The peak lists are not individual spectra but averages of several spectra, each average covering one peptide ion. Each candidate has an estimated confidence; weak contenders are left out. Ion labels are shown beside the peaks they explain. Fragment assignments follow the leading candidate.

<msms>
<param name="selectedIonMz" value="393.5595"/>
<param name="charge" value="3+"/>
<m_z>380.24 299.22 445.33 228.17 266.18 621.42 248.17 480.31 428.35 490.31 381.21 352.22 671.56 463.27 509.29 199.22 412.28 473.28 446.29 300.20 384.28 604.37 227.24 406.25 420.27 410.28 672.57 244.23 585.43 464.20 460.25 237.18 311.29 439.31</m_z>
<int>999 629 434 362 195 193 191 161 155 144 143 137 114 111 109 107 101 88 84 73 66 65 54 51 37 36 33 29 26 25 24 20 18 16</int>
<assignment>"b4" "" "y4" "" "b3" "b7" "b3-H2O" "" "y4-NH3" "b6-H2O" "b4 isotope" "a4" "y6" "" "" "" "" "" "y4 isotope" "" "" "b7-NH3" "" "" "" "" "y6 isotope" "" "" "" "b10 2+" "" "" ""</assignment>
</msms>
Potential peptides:
1. HGANAGLINALK (secure, 99%)
Mods: none; Formula: C51H87N17O15; Monoisotopic mass: 1177.6568 Da; Cleavages seen: 6 of 11

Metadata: The sample under study is from Zea mays. The peptide ions were fragmented by HCD. MS2 resolution: low (0.5 m/z tolerance).